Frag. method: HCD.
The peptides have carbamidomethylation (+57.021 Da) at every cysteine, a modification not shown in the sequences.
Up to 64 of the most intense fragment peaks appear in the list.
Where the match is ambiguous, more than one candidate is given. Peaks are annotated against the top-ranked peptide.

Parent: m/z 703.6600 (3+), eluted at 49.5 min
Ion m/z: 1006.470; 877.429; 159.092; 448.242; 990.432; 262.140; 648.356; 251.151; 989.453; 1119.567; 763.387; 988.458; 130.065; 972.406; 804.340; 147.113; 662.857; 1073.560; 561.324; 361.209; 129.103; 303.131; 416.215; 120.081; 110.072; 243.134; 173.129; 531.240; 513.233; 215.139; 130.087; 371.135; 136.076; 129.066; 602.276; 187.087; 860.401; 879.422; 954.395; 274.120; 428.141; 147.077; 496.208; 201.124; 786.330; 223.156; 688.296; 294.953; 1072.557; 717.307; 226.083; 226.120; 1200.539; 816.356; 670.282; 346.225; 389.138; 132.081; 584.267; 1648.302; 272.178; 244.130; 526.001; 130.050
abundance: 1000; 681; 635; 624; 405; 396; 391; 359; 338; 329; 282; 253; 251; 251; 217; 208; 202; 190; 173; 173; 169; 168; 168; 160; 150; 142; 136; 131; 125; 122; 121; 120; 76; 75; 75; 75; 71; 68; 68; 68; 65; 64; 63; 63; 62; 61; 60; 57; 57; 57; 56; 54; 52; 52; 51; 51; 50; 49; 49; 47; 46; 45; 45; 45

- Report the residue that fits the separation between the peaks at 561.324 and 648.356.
  The gap comes to 87.032. The residue that fits is serine (S), residue mass 87.032.

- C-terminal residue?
  K = lysine.

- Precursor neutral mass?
  Applying (m/z − 1.00728) × 3 yields 2107.958 Da.

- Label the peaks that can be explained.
  129.103: y1-H2O, 130.087: y1-NH3, 147.077: a2, 147.113: y1, 159.092: imm W, 173.129: int(SL-CO), 201.124: int(SL), 215.139: int(IE-CO), 243.134: int(IE), 244.130: y2-H2O, 262.140: y2, 274.120: int(SW), 303.131: b3, 361.209: y3, 416.215: b4, 448.242: y4, 513.233: b5-H2O, 531.240: b5, 561.324: y5, 584.267: b6-H2O, 602.276: b6, 648.356: y6, 717.307: b7, 763.387: y7, 786.330: b8-H2O, 804.340: b8, 860.401: y8-NH3, 877.429: y8, 972.406: b9-H2O, 988.458: y9-H2O, 989.453: y9-NH3, 1006.470: y9

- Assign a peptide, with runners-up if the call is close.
  SSQLDADSWIENDSLSVDK
Conf.: very strong

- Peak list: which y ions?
  y1, y2, y3, y4, y5, y6, y7, y8 and y9.

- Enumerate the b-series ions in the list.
  b3, b4, b5, b6, b7 and b8.